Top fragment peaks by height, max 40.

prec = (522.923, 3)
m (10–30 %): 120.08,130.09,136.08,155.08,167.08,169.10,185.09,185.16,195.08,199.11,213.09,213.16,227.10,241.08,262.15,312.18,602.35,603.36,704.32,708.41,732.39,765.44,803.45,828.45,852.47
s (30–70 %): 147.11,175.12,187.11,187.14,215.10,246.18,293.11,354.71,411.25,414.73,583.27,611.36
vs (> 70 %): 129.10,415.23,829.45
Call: TIPGM(ox)PLHPETDSR
Confidence in the match: 35%
Other candidates: anything else [65%]
Neutral mass: 1565.747 Da
Assignments: {"175.12": "y1", "262.15": "y2", "704.32": "y6", "187.14": "a2"}

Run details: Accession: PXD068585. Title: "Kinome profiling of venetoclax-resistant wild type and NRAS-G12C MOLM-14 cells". Species of origin: Homo sapiens. Conditions of this sample: strain: MOLM-14; material: cells; genotype: NRAS G12C; extract: multiplexed kinase inhibitor bead enrichment. For digestion, trypsin was used. Fragmentation by HCD; spectra measured on Q Exactive HF.